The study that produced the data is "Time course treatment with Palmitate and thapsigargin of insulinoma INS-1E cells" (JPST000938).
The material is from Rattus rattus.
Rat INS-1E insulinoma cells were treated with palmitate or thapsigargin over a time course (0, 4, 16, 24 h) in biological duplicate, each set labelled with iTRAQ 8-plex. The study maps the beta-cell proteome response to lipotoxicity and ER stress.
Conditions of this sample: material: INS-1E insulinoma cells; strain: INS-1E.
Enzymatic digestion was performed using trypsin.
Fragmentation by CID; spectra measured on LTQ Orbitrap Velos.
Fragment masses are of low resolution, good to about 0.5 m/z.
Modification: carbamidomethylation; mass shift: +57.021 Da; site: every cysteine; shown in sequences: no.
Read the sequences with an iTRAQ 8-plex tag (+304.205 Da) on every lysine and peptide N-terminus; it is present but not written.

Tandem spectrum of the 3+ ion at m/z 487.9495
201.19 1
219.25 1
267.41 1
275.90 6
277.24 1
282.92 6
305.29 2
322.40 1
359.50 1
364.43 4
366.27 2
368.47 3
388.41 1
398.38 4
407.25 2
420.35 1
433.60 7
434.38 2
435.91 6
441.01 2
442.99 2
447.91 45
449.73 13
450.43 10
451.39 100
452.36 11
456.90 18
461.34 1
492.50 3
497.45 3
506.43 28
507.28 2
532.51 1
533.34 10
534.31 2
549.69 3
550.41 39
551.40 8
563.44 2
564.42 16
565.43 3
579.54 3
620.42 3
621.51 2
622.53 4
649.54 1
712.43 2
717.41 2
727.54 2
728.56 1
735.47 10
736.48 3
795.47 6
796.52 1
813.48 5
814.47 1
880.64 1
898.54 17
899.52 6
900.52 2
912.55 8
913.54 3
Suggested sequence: DLDSYLK - 90%
Mods: only the fixed ones
Elemental formula: C52[13C]14H108N14[15N]2O20
Monoisotopic mass: 1460.8336 Da
Precursor mass error: -4.7 ppm
Explained intensity: 54%
Observed mass: 1460.827 Da
Ions assigned: 282.92 [y2(2+)], 364.43 [y3(2+)], 368.47 [b4(2+)], 449.73 [b5(2+)], 451.39 [y1], 452.36 [y1 isotope], 497.45 [b6-18(2+)], 506.43 [b6(2+)], 533.34 [b2], 534.31 [b2 isotope], 564.42 [y2], 565.43 [y2 isotope], 620.42 [a3], 727.54 [y3], 728.56 [y3 isotope], 735.47 [b4], 736.48 [b4 isotope], 898.54 [b5], 899.52 [b5 isotope], 912.55 [y5-17], 913.54 [y5-17 isotope]